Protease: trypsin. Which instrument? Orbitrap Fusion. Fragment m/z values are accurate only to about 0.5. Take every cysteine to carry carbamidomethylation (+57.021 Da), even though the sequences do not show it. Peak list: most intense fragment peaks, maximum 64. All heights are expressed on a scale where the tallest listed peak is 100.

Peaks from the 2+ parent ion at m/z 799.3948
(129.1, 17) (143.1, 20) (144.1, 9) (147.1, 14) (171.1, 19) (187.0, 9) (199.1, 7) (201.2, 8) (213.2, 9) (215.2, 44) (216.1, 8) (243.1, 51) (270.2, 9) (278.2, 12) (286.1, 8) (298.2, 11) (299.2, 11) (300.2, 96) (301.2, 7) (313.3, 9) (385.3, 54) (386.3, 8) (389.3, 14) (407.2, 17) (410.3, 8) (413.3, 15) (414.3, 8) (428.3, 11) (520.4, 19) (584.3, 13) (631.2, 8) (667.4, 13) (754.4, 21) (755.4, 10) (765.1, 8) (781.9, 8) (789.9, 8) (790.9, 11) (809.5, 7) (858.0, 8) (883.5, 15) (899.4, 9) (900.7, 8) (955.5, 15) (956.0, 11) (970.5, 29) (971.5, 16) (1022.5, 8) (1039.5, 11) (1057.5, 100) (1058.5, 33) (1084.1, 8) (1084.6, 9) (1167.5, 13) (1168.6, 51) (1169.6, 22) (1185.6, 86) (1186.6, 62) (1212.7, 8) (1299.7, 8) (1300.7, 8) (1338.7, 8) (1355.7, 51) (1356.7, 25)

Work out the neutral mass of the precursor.
It comes to 1596.775 Da, via (m/z − 1.00728) × 2.

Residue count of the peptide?
Peptide length = 14 residues.

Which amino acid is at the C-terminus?
Lysine (K)

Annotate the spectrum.
129.1: y1-H2O | 147.1: y1 | 215.2: a2 | 243.1: b2 | 278.2: y2 | 300.2: b3 | 385.3: a4 | 389.3: y3-H2O | 407.2: y3 | 413.3: b4 | 520.4: y4 | 584.3: y10-H2O^2 | 667.4: y5 | 754.4: y6 | 755.4: y6+i | 883.5: y7 | 970.5: y8 | 971.5: y8+i | 1039.5: y9-H2O | 1057.5: y9 | 1058.5: y9+i | 1167.5: y10-H2O | 1168.6: y10-NH3 | 1169.6: y10-NH3+i | 1185.6: y10 | 1186.6: y10+i | 1338.7: y12-NH3 | 1355.7: y12 | 1356.7: y12+i

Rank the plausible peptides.
IEGIQSSESFIEMK (99%)

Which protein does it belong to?
Transcriptional regulator, AsnC family (Nmar_1587, A9A605), residues 96 to 109.